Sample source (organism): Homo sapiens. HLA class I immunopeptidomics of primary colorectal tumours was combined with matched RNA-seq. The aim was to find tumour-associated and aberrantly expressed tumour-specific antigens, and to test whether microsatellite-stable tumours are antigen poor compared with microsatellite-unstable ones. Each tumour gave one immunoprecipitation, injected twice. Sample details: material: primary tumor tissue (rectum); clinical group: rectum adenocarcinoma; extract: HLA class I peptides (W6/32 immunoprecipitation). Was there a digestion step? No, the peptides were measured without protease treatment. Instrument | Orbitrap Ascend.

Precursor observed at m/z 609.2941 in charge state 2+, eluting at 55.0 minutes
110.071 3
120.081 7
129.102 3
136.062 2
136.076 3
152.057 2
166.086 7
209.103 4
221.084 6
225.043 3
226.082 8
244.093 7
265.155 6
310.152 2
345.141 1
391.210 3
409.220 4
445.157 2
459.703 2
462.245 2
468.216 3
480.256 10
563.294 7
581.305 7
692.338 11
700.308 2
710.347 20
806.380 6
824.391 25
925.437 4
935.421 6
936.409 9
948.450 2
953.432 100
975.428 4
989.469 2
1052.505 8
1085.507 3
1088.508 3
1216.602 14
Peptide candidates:
  HATVATENEVF: 0.99
Mods: none
Chemical formula: C53H80N14O19
Monoisotopic mass: 1216.5724 Da
Precursor mass error: +1.0 ppm
Matched intensity: 84%
Bonds covered: 9 of 10
Residues whose order the peaks leave open: H1-A2
Peak assignments: 110.071 imm. H, 120.081 imm. F, 166.086 y1, 209.103 b2, 226.082 internal-EN-H2O, 244.093 internal-EN, 265.155 y2, 310.152 b3, 345.141 internal-TEN, 391.210 b4-H2O, 409.220 b4, 462.245 b5-H2O, 468.216 b9-H2O^2+, 480.256 b5, 563.294 b6-H2O, 581.305 b6, 692.338 b7-H2O, 710.347 b7, 806.380 b8-H2O, 824.391 b8, 925.437 a9, 935.421 b9-H2O, 936.409 b9-NH3, 953.432 b9, 1052.505 b10